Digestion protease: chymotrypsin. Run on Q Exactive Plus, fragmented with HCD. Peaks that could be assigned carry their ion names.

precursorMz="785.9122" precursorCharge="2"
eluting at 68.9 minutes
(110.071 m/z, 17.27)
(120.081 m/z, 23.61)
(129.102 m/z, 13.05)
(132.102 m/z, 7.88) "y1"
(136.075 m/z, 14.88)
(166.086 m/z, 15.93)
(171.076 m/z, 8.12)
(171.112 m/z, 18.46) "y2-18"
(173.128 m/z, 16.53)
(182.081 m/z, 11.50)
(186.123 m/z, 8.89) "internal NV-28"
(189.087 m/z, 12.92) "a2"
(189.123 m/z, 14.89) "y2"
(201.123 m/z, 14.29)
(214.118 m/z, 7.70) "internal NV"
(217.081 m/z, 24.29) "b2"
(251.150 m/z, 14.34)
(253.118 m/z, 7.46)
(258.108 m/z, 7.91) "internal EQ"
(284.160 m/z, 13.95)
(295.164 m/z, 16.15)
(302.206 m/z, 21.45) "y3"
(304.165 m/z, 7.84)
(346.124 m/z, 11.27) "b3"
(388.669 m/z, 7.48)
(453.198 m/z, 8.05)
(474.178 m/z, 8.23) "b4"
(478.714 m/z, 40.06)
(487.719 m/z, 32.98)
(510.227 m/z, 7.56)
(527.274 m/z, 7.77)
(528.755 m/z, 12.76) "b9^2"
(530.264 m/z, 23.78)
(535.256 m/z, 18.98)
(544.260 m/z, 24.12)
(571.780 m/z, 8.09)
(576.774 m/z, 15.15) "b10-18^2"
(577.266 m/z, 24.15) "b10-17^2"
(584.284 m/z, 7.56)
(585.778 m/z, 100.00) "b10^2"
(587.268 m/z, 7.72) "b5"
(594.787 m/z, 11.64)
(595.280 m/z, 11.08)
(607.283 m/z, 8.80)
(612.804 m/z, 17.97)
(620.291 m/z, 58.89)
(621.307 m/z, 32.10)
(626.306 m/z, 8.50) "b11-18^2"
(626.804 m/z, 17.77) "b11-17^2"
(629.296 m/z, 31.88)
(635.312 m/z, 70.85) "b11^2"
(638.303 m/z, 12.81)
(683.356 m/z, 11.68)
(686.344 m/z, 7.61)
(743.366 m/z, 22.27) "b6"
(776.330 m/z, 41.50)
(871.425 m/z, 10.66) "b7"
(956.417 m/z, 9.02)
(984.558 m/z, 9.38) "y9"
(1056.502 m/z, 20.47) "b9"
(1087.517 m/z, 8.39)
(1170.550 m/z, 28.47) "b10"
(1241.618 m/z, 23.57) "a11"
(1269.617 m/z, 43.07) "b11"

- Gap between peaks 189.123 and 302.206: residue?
  For a gap of 113.083, the match is leucine or isoleucine (L/I), with residue mass 113.084.

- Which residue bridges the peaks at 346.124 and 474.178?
  Taking the difference yields 128.054, in agreement with glutamine (Q), residue mass 128.059.

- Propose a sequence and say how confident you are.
  SEEQLRQGQNVIGL
Estimated confidence: very strong

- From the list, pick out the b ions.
  b2, b3, b4, b5, b6, b7, b9, b10 and b11.

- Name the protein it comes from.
  Transgelin-3 (TAGLN3, Q9UI15), residues 163 to 176.

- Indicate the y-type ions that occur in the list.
  y1, y2, y3 and y9.